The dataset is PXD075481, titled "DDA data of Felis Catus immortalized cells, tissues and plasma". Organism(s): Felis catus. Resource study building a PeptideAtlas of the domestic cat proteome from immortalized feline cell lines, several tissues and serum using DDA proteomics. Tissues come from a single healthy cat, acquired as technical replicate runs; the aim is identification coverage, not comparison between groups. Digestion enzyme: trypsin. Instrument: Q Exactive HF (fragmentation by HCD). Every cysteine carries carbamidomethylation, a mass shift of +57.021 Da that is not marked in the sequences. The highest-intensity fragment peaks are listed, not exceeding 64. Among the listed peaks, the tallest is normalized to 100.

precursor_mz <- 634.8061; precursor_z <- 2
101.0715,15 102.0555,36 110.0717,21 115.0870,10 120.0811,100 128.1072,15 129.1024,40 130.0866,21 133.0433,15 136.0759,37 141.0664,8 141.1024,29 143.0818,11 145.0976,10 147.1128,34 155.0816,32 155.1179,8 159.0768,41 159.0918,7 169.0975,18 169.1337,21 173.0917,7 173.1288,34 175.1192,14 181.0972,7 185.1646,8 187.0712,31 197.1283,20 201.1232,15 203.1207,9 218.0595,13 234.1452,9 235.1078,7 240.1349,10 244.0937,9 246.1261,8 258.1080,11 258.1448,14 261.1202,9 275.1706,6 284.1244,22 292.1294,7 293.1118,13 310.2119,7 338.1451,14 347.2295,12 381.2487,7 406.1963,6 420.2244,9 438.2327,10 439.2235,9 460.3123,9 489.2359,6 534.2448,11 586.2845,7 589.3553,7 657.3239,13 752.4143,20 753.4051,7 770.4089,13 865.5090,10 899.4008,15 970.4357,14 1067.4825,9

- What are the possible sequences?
  DAGCLYELTVK
Probability correct: 99%
Alternative assignments: none close

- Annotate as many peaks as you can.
  147.1128 (y1), 347.2295 (y3), 460.3123 (y4), 589.3553 (y5), 752.4143 (y6), 865.5090 (y7), 187.0712 (b2), 244.0937 (b3), 129.1024 (y1-H2O), 130.0866 (y1-NH3), 159.0768 (a2), 406.1963 (internal-LYE), 102.0555 (imm E), 133.0433 (imm C(cam)), 136.0759 (imm Y)

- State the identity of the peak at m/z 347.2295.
  The peak at m/z 347.2295 is assigned to y3, which represents the last 3 residues (TVK), charge 1+.

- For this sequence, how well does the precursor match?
  A theoretical m/z of 634.8132 puts the error at -11.2 ppm.

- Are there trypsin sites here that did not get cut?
  None present.